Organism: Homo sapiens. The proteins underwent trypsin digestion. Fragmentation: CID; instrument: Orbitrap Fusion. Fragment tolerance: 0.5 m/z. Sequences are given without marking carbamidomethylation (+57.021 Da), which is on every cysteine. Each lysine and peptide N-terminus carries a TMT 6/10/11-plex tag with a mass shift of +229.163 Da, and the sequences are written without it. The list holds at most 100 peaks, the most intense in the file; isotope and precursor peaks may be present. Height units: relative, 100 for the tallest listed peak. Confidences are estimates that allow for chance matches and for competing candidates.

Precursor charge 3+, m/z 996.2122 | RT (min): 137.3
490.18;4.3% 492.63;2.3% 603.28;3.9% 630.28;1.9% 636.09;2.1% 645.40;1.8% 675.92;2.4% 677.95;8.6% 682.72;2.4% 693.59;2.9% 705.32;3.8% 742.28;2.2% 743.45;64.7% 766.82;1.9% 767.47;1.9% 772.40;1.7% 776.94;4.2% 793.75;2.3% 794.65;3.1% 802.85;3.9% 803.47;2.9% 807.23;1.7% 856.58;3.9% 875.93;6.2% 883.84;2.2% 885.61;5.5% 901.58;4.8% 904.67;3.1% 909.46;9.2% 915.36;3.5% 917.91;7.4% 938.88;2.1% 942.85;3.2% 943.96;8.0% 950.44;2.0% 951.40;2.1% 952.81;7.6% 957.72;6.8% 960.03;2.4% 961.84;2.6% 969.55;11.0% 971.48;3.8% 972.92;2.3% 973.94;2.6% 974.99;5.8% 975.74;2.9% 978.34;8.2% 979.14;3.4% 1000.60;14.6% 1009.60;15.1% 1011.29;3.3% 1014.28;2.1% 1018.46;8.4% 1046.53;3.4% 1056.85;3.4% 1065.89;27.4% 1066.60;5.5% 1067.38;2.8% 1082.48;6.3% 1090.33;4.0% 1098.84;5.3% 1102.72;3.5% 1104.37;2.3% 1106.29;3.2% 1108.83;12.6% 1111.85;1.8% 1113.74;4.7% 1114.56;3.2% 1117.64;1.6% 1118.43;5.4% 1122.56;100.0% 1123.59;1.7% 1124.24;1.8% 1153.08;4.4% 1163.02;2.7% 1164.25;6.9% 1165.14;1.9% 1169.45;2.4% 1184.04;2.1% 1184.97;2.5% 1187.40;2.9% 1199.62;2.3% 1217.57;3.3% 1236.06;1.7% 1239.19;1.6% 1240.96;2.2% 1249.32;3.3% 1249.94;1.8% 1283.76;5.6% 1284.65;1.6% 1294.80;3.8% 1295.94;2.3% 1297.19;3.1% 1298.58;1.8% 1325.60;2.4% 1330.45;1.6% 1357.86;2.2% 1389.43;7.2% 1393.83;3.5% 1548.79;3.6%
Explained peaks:
  490.18 y3
  677.95 b10++
  743.45 y6
  856.58 y7
  885.61 y15++
  909.46 b14++
  969.55 y8
  1000.60 b16-H2O++
  1009.60 b16++
  1065.89 b17++
  1104.37 b8
  1122.56 b18++
  1217.57 b9
  1283.76 y11
  1284.65 y11 iso1
Call: ETEVSSNQLHSYVNSILIPGVGGK - 0.99
Modified residues: only the fixed ones; Theoretical neutral mass: 2985.6177 Da; Intensity explained: 48%; Bond coverage: 9 of 23; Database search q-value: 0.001; From protein: Receptor-type tyrosine-protein phosphatase gamma (PTPRG, P23470); Residues: 1124-1147; Organism: Homo sapiens; Residues whose order the peaks leave open: E1-Q8, S11-V13, S15-I16, P19-V21, G22-K24